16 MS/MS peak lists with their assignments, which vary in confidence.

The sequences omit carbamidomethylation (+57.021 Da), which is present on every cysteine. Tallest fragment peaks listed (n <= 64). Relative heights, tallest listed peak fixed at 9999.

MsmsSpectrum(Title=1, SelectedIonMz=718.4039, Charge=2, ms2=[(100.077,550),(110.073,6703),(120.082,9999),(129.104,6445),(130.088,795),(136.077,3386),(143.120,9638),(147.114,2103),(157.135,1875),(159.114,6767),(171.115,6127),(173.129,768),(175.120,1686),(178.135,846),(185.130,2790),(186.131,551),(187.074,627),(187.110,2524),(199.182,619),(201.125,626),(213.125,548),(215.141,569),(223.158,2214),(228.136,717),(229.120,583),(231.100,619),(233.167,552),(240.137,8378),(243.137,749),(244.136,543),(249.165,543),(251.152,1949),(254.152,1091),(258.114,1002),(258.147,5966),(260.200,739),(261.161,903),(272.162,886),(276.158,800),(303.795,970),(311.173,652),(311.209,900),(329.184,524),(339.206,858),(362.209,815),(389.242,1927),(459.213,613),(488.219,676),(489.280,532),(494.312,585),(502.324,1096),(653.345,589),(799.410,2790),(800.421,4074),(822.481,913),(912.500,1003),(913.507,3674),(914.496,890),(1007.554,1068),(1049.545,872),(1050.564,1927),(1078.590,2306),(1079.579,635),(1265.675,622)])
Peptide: unassigned

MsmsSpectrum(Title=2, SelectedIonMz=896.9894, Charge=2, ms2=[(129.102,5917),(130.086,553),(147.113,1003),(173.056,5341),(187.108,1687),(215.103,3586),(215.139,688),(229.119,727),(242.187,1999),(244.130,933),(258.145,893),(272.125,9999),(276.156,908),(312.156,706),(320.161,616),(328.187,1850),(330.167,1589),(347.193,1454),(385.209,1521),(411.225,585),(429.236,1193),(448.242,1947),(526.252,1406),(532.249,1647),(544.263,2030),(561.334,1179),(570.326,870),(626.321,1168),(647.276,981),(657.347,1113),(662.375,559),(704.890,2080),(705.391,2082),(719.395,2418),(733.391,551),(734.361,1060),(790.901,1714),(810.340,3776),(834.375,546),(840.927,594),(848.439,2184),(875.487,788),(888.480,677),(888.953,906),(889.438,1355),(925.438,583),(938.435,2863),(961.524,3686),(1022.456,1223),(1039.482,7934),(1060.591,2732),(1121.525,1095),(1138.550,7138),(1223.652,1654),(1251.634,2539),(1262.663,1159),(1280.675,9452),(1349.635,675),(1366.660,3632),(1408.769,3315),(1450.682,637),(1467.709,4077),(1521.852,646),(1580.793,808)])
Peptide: [Acetyl]-EVLKGYVLEGTLTAEK at M+1 (confidence 99%)
Mods: acetylation on the N-terminus; Molecular formula: C81H134N18O27; Explained intensity: 35%; Stretches of unproven order: E1-V2, T11-L12
Peak assignments: 147.113 y1; 276.156 y2; 347.193 y3; 448.242 y4; 662.375 y6; 719.395 y7; 848.439 y8; 961.524 y9; 1060.591 y10; 1223.652 y11; 1280.675 y12; 1408.769 y13; 704.890 y13++; 1521.852 y14; 129.102 y1-H2O; 130.086 y1-NH3; 258.145 y2-H2O; 330.167 y3-NH3; 1262.663 y12-H2O; 320.161 internal GYV; 705.391 y13++ isotope

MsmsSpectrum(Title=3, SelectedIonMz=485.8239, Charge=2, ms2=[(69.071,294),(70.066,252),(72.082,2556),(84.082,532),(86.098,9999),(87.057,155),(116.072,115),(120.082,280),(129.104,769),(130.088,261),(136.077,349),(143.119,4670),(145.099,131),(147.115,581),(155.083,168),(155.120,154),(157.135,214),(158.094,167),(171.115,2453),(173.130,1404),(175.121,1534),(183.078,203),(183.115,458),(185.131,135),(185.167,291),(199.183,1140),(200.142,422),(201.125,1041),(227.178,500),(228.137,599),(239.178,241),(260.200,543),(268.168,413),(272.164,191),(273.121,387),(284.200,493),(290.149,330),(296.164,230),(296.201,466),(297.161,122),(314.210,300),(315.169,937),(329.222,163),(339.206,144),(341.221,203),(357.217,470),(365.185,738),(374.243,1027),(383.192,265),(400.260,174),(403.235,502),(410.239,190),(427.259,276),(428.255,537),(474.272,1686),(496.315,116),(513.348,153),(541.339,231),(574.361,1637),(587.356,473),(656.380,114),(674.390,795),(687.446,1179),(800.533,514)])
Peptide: [Acetyl]-KISLINIK (confidence 95%)
Mods: acetylation on the N-terminus; Molecular formula: C45H83N11O12; Explained intensity: 64%; Stretches of unproven order: S3-I5
Peak assignments: 147.115 y1; 260.200 y2; 374.243 y3; 687.446 y6; 800.533 y7; 171.115 b1; 284.200 b2; 129.104 y1-H2O; 130.088 y1-NH3; 357.217 y3-NH3; 143.119 a1; 173.130 internal IS-CO; 183.115 internal IS-H2O; 199.183 internal LI-CO; 200.142 internal IN-CO; 201.125 internal IS; 227.178 internal LI; 228.137 internal IN; 296.201 internal ISL-H2O; 314.210 internal ISL; 341.221 internal LIN; 428.255 internal SLIN; 84.082 K-NH3 immonium; 86.098 L/I immonium; 87.057 N immonium

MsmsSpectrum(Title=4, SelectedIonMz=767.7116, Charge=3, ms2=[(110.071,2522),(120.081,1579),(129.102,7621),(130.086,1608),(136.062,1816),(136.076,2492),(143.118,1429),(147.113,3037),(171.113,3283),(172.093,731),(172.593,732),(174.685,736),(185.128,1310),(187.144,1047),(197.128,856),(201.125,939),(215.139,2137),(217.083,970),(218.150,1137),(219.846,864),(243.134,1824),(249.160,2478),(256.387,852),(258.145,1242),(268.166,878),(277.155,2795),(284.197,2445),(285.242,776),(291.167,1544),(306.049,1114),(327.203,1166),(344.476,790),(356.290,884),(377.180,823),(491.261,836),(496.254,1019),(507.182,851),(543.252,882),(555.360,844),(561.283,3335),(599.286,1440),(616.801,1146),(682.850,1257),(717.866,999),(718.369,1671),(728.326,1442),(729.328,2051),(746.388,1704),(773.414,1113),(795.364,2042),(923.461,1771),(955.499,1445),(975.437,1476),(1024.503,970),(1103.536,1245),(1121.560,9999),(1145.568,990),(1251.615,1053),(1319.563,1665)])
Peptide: no peptide assigned

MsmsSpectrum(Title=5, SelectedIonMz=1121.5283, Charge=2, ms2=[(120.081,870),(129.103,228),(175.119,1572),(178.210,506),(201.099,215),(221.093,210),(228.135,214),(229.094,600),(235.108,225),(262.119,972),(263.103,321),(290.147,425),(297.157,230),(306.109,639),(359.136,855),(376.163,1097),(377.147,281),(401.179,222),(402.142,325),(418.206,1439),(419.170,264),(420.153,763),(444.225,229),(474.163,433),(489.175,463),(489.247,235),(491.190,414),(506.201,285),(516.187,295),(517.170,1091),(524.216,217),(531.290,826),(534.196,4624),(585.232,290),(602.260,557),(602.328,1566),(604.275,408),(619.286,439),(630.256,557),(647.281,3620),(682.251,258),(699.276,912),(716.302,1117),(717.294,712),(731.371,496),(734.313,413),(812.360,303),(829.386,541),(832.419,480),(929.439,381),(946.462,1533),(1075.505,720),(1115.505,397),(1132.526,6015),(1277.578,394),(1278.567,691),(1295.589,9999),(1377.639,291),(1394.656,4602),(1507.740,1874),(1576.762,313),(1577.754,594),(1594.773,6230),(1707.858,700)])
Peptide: no confident match

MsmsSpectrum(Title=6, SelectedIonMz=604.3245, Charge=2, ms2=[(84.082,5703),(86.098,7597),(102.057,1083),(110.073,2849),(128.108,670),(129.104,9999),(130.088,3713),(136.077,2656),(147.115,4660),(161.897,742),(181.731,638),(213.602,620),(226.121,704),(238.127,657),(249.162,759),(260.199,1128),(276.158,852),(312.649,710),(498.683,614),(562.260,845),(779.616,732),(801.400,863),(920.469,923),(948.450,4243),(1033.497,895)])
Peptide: unknown

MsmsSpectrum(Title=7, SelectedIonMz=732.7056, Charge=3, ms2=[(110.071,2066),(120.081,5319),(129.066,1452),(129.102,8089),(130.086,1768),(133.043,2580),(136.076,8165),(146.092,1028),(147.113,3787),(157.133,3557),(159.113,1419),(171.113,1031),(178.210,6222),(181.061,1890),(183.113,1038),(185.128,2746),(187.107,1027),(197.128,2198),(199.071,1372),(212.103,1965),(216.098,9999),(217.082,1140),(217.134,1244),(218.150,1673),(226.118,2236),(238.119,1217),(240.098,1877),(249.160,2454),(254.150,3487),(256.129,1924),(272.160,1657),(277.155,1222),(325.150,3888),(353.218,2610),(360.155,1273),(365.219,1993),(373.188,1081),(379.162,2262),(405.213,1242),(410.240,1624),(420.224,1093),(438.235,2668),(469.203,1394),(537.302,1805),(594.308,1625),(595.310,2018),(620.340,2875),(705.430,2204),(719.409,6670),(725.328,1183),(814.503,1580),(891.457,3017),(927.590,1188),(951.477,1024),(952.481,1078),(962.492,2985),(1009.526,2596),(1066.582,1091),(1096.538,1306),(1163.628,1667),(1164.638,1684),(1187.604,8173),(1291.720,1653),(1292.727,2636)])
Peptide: none found

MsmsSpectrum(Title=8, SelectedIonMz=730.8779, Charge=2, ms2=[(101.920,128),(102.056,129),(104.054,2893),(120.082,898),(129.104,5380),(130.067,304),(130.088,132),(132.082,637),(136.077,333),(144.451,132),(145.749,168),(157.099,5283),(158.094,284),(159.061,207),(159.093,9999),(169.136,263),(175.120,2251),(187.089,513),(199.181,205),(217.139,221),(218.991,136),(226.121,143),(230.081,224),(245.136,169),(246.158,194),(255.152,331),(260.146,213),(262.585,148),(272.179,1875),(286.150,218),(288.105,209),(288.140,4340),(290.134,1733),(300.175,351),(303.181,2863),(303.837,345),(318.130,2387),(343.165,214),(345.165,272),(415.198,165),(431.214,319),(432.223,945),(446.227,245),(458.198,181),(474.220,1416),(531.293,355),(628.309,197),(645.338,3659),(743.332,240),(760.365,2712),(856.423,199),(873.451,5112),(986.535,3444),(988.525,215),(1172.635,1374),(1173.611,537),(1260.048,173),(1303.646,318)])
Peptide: [Acetyl]-IMWILDNVEGAR at M+2 (confidence 99%)
Mods: acetylation on the N-terminus; Molecular formula: C65H103N17O19S; Explained intensity: 63%; Stretches of unproven order: M2-W3
Peak assignments: 175.120 y1; 246.158 y2; 303.181 y3; 432.223 y4; 531.293 y5; 645.338 y6; 760.365 y7; 873.451 y8; 986.535 y9; 1303.646 y11; 158.094 y1-NH3; 286.150 y3-NH3; 415.198 y4-NH3; 628.309 y6-NH3; 743.332 y7-NH3; 856.423 y8-NH3; 230.081 internal DN; 272.179 internal WI-CO; 290.134 internal MW-CO; 300.175 internal WI; 318.130 internal MW; 343.165 internal LDN; 431.214 internal MWI; 458.198 internal DNVE; 102.056 E immonium; 104.054 M immonium; 159.093 W immonium

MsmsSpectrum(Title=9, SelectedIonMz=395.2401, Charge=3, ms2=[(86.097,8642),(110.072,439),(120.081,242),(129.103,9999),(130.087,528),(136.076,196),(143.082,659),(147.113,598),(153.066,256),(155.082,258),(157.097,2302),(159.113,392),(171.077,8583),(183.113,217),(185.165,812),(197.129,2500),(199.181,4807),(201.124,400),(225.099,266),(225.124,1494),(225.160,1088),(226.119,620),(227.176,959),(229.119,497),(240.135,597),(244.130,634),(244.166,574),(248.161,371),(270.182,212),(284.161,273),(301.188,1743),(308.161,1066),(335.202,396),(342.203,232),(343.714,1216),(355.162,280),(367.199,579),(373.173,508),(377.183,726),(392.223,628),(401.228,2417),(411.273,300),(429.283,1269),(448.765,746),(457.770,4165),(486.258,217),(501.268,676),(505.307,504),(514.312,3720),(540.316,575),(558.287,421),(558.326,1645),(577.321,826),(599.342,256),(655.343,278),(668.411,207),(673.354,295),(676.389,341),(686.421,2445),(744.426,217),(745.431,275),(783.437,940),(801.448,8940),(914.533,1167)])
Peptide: [Acetyl]-IILDKEKGPK at M+1 (confidence 90%)
Mods: acetylation on the N-terminus; Molecular formula: C54H95N13O16; Explained intensity: 70%; Stretches of unproven order: none
Peak assignments: 147.113 y1; 244.166 y2; 301.188 y3; 429.283 y4; 558.326 y5; 686.421 y6; 343.714 y6++; 801.448 y7; 401.228 y7++; 914.533 y8; 457.770 y8++; 514.312 y9++; 129.103 y1-H2O; 130.087 y1-NH3; 284.161 y3-NH3; 411.273 y4-H2O; 540.316 y5-H2O; 668.411 y6-H2O; 335.202 y6-NH3++; 783.437 y7-H2O; 392.223 y7-H2O++; 448.765 y8-H2O++; 505.307 y9-H2O++; 155.082 internal GP; 199.181 internal IL-CO; 201.124 internal LD-CO; 227.176 internal IL; 229.119 internal LD; 244.130 internal DK; 342.203 internal ILD; 355.162 internal DKE-H2O; 373.173 internal DKE; 486.258 internal LDKE; 501.268 internal DKEK; 86.097 L/I immonium

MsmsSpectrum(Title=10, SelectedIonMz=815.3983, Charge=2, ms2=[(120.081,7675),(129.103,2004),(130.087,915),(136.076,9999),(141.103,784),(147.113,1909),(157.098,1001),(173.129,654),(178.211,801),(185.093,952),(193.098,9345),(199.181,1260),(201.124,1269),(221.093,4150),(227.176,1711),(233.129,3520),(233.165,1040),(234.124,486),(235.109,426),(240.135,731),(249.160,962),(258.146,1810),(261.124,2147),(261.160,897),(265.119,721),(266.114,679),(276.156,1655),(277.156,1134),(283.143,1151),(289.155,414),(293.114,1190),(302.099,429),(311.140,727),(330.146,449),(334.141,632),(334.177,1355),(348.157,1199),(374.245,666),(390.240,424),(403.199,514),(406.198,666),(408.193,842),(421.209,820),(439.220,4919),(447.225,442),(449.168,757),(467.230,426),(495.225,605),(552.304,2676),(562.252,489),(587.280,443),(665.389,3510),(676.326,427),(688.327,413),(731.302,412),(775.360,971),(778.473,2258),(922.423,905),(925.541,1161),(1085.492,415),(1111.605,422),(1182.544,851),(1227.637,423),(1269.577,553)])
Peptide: [Acetyl]-VN[Deamidated]FDDAFILIYEK (confidence 60%); [Acetyl]-VNFDDAFILIYEK at M+1 (confidence 30%)
A deamidated peptide is hard to tell from a heavier isotope of the unmodified one.
Peak assignments under the best match: 147.113 y1; 276.156 y2; 439.220 y3; 552.304 y4; 665.389 y5; 778.473 y6; 925.541 y7; 1111.605 y9; 129.103 y1-H2O; 130.087 y1-NH3; 258.146 y2-H2O; 421.209 y3-H2O; 199.181 internal IL-CO; 227.176 internal IL; 233.165 internal FI-CO; 249.160 internal IY-CO; 261.160 internal FI; 265.119 internal YE-CO; 277.156 internal IY; 293.114 internal YE; 302.099 internal DDA; 334.141 internal DAF; 374.245 internal FIL; 390.240 internal LIY; 406.198 internal IYE; 447.225 internal DAFI; 449.168 internal FDDA; 120.081 F immonium; 136.076 Y immonium

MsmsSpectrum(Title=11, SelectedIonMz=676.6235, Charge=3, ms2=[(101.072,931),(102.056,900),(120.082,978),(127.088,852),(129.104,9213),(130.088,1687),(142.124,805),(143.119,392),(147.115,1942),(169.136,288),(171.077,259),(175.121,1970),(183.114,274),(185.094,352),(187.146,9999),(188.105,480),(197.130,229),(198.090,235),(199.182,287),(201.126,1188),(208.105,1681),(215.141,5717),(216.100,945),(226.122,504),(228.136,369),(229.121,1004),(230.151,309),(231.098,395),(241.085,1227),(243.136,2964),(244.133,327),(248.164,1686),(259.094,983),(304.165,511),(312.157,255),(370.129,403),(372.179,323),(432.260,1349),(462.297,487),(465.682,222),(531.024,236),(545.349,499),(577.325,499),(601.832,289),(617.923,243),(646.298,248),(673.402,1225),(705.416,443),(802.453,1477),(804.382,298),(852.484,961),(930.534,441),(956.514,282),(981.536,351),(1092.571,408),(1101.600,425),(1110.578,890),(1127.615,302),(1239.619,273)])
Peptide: unassigned

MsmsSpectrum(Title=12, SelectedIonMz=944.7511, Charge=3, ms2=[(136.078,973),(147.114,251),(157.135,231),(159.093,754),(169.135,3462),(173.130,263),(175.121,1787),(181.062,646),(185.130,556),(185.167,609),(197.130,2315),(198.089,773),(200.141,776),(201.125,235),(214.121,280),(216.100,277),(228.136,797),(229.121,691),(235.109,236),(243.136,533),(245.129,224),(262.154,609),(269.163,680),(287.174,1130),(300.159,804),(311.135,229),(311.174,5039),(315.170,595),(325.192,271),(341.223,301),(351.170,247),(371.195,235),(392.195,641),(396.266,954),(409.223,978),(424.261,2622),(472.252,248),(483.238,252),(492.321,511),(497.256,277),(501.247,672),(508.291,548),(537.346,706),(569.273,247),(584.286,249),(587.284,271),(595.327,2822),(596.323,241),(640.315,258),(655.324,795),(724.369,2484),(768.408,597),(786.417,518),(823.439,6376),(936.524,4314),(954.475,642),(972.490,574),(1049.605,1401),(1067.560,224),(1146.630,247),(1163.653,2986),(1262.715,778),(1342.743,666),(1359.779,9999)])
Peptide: [Acetyl]-WT[Phospho]S[Phospho]IDALES[Phospho]GMPVNLIVESVFSR (confidence 99%)
Mods: acetylation on the N-terminus, phosphorylation on T2, phosphorylation on S3 and phosphorylation on S9; Molecular formula: C116H185N28O46P3S; Explained intensity: 80%; Stretches of unproven order: W1-M11
Peak assignments: 175.121 y1; 262.154 y2; 409.223 y3; 508.291 y4; 595.327 y5; 724.369 y6; 823.439 y7; 936.524 y8; 1049.605 y9; 1163.653 y10; 1262.715 y11; 1359.779 y12; 245.129 y2-NH3; 392.195 y3-NH3; 1146.630 y10-NH3; 1342.743 y12-NH3; 157.135 internal AL-CO; 169.135 internal PV-CO; 185.130 internal AL; 197.130 internal PV; 200.141 internal NL-CO; 201.125 internal ID-CO; 214.121 internal VN; 228.136 internal NL; 229.121 internal ID; 235.109 internal FS; 243.136 internal LE; 300.159 internal IDA; 311.174 internal PVN; 341.223 internal NLI; 424.261 internal PVNL; 537.346 internal PVNLI; 159.093 W immonium; 596.323 y5 isotope

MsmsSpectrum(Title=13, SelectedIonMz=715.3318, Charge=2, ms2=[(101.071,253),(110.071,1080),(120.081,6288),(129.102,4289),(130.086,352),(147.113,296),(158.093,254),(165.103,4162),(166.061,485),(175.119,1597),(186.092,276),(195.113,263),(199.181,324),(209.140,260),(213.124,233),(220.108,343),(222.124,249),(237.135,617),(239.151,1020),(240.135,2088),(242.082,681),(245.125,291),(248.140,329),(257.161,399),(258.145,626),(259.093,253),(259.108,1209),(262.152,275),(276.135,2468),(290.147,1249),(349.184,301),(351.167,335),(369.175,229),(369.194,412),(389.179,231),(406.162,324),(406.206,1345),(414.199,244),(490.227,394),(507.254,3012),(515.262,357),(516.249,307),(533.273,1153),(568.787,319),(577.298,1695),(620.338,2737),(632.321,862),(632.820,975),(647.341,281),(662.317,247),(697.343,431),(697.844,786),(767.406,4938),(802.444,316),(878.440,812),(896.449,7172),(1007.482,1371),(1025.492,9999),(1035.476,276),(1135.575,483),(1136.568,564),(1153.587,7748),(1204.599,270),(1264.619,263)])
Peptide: not identified

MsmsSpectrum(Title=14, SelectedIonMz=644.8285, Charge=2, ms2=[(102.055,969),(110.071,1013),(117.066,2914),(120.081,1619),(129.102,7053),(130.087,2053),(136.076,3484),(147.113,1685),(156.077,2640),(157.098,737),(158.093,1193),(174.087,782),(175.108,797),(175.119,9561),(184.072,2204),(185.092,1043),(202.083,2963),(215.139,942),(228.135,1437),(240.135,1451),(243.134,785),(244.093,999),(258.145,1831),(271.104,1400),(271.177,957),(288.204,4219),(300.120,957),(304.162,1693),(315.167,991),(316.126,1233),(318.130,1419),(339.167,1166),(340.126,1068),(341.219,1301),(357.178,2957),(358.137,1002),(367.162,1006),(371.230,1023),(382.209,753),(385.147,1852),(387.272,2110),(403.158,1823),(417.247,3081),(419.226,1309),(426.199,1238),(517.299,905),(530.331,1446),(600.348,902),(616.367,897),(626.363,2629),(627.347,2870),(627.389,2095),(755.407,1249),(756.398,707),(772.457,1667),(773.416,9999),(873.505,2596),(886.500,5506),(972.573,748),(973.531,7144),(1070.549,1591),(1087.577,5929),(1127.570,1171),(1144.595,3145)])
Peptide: [Acetyl]-TKENELNIER at M+1 (confidence 60%); [Acetyl]-TKEN[Deamidated]ELNIER (confidence 25%)
A deamidated peptide is hard to tell from a heavier isotope of the unmodified one.
Peak assignments under the best match: 175.119 y1; 304.162 y2; 417.247 y3; 773.416 y6; 1144.595 y9; 158.093 y1-NH3; 626.363 y5-H2O; 627.347 y5-NH3; 755.407 y6-H2O; 1127.570 y9-NH3; 339.167 internal NEL-H2O; 341.219 internal LNI; 357.178 internal NEL; 102.055 E immonium; 756.398 y6-H2O isotope

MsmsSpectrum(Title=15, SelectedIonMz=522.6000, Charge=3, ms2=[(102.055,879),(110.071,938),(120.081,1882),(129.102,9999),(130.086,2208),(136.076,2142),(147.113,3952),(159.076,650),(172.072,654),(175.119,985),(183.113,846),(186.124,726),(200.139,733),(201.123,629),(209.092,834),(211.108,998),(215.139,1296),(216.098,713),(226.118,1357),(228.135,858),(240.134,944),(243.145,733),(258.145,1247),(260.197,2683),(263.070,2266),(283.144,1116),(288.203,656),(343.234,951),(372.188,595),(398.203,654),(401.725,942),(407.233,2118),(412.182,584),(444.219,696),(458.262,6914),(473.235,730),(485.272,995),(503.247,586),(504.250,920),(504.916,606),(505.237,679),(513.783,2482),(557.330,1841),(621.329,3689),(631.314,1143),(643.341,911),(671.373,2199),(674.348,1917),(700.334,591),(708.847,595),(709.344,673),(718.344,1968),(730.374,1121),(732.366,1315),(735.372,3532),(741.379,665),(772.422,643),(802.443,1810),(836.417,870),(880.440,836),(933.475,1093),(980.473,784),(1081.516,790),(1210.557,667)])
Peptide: LNKETGSTNVDM[Oxidation]LK (confidence 99%)
Mods: oxidation on M12; Molecular formula: C64H112N18O25S; Explained intensity: 59%; Stretches of unproven order: L1-N2, V10-D11
Peak assignments: 147.113 y1; 260.197 y2; 407.233 y3; 621.329 y5; 735.372 y6; 836.417 y7; 980.473 y9; 1081.516 y10; 1210.557 y11; 228.135 b2; 485.272 b4; 643.341 b6; 730.374 b7; 473.235 b9++; 129.102 y1-H2O; 130.086 y1-NH3; 343.234 y3-CH4SO; 458.262 y4-CH4SO; 504.250 y4-H2O; 505.237 y4-NH3; 557.330 y5-CH4SO; 671.373 y6-CH4SO; 718.344 y6-NH3; 772.422 y7-CH4SO; 211.108 b2-NH3; 200.139 a2; 372.188 internal NKE; 102.055 E immonium

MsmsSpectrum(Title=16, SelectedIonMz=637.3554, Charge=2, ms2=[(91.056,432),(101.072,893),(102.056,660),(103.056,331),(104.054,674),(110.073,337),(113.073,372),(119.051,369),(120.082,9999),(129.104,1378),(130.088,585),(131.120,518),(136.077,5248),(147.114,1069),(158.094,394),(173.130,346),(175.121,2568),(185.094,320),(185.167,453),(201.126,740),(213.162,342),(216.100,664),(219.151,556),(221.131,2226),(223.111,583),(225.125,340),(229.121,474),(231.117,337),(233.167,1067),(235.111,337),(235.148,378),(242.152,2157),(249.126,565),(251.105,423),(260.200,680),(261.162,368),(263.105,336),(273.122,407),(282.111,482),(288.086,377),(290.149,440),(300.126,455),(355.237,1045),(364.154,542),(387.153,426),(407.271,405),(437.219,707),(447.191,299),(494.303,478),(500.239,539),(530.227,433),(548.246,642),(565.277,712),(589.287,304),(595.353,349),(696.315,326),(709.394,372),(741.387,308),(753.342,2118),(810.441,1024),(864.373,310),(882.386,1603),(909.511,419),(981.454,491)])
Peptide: [Acetyl]-AKIRY[Phospho]LFLK (confidence 99%)
Mods: acetylation on the N-terminus and phosphorylation on Y5; Molecular formula: C59H97N14O15P; Explained intensity: 41%; Stretches of unproven order: A1-K2, R4-L6
Peak assignments: 147.114 y1; 260.200 y2; 407.271 y3; 242.152 b2; 355.237 b3; 129.104 y1-H2O; 130.088 y1-NH3; 225.125 b2-NH3; 120.082 F immonium; 136.077 Y immonium

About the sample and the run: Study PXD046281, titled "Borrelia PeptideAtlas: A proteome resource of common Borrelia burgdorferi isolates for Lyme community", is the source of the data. Sample source (organism): Borreliella burgdorferi.